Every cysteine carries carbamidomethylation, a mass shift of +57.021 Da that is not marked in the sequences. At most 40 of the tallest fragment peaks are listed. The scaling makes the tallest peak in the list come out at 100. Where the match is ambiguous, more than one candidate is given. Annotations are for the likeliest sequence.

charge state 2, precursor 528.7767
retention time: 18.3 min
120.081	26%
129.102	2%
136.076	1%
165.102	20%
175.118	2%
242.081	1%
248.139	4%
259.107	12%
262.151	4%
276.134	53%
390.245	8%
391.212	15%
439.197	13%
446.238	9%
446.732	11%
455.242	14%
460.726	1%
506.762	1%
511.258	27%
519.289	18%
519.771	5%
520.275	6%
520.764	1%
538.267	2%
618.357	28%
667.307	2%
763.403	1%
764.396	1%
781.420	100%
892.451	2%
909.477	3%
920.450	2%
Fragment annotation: 175.118 = y1, 262.151 = y2, 390.245 = y3, 519.289 = y4, 618.357 = y5, 781.420 = y6, 391.212 = y6(2+), 909.477 = y7, 455.242 = y7(2+), 276.134 = b2, 439.197 = b3, 538.267 = b4, 667.307 = b5, 763.403 = y6-H2O, 764.396 = y6-NH3, 892.451 = y7-NH3, 446.238 = y7-H2O(2+), 446.732 = y7-NH3(2+), 259.107 = b2-NH3, 248.139 = a2, 519.771 = precursor-H2O(2+), 520.275 = int. YVEK, 120.081 = F immonium, 136.076 = Y immonium
Call: FQYVEKSR (99%)
Modified residues: none
Elemental formula: C48H73N13O14
Monoisotopic mass: 1055.5400 Da
Precursor mass error: -1.1 ppm
Share of listed intensity explained: 86%
Stretches of unproven order: none

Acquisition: Sample conditions: run type: standard. Tandem mass spectra were obtained by HCD. No biological sample was used; the peptides were synthesised.